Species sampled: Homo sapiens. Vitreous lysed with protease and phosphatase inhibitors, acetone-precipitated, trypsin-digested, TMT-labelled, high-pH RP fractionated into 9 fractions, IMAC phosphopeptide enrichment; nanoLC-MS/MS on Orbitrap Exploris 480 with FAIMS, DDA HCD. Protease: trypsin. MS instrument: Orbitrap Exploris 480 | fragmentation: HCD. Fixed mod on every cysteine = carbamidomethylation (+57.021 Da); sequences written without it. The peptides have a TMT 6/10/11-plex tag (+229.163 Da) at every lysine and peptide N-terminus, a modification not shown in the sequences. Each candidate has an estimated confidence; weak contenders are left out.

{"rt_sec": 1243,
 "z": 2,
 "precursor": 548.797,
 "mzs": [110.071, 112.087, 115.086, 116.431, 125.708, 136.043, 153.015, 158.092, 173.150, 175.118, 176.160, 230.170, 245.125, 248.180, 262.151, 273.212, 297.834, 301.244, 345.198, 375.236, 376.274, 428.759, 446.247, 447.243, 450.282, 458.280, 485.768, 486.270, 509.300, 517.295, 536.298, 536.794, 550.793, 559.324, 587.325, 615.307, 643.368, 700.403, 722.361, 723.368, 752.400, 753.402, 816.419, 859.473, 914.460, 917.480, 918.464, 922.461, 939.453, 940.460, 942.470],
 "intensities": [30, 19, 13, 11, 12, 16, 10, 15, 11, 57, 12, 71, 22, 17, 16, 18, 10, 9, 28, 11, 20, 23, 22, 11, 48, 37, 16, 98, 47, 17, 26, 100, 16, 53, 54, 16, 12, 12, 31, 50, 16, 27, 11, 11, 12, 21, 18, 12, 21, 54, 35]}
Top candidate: DTLM[Dioxidation]ISR
Match confidence: 90%
Lower-ranked matches: -
Mods: dioxidation on M4
Formula: C42[13C]4H82N11[15N]O16S
Monoisotopic mass: 1095.5797 Da
Explained intensity: 27%
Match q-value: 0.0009
Peak assignments: 175.118 y1 | 262.151 y2 | 375.236 y3 | 752.400 y6 | 345.198 b1 | 446.247 b2 | 559.324 b3 | 722.361 b4 | 158.092 y1-NH3 | 245.125 y2-NH3 | 112.087 imm R-NH3 | 230.170 tag ion